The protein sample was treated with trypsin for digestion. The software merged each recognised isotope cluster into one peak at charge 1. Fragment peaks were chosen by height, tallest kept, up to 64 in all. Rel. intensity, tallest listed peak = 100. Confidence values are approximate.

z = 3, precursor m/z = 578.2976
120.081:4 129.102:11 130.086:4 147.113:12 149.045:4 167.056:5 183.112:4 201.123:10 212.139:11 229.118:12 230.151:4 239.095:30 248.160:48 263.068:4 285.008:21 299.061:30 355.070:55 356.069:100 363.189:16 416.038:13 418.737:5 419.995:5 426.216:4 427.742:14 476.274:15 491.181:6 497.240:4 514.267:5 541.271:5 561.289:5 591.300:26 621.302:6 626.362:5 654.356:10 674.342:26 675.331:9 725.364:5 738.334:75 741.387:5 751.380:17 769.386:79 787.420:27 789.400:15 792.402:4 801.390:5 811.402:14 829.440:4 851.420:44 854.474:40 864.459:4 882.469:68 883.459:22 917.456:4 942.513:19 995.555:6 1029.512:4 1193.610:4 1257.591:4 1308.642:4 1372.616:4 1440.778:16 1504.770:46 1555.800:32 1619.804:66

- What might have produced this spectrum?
  LDERPGTIIM[+15.9949]DIDTK
Est. probability: 99%
Runners-up: -

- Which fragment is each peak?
  147.113  y1
248.160  y2
363.189  y3
476.274  y4
591.300  y5
738.334  y6
851.420  y7
426.216  y7²⁺
1504.770  y13
1619.804  y14
229.118  b2
514.267  b4
769.386  b7
882.469  b8
995.555  b9
129.102  y1-H2O
130.086  y1-NH3
230.151  y2-H2O
674.342  y6-CH4SO
787.420  y7-CH4SO
1440.778  y13-CH4SO
1555.800  y14-CH4SO
801.390  y14-H2O²⁺
497.240  b4-NH3
751.380  b7-H2O
864.459  b8-H2O
201.123  a2
741.387  a7
854.474  a8
263.068  M[+15.9949]D internal
491.181  M[+15.9949]DID internal

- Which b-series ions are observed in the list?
  b2, b4, b7, b8 and b9.

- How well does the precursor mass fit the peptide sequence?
  Taking 578.2977 as the calculated m/z, the error equals -0.2 ppm.